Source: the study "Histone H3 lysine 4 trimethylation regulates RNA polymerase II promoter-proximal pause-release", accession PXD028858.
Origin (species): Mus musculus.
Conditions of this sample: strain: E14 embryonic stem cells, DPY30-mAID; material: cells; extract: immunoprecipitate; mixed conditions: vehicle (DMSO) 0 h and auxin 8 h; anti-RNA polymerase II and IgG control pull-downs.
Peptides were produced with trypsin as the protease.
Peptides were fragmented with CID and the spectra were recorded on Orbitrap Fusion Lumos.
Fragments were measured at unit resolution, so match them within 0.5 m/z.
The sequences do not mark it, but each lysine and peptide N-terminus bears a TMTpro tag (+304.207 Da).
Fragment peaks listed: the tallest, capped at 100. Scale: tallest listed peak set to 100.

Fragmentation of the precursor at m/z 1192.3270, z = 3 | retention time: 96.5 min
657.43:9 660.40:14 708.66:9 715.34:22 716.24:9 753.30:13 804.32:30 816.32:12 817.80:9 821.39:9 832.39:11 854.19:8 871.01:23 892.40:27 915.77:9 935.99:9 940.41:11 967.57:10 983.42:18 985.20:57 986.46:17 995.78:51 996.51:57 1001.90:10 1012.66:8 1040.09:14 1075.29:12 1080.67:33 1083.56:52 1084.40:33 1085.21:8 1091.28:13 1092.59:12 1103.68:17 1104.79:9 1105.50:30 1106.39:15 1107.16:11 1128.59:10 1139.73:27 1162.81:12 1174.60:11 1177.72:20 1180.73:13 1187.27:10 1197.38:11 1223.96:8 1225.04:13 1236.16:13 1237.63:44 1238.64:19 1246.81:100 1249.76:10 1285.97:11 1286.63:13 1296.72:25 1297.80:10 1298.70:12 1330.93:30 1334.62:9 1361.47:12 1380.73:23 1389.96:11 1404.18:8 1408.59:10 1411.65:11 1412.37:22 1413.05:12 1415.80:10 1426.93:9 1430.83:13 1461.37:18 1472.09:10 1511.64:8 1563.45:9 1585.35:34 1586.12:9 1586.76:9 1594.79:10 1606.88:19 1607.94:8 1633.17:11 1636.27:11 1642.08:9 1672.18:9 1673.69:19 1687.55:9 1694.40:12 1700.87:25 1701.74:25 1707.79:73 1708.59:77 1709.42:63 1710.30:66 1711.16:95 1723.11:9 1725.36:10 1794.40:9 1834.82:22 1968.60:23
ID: no peptide assigned
Precursor neutral mass: 3573.959 Da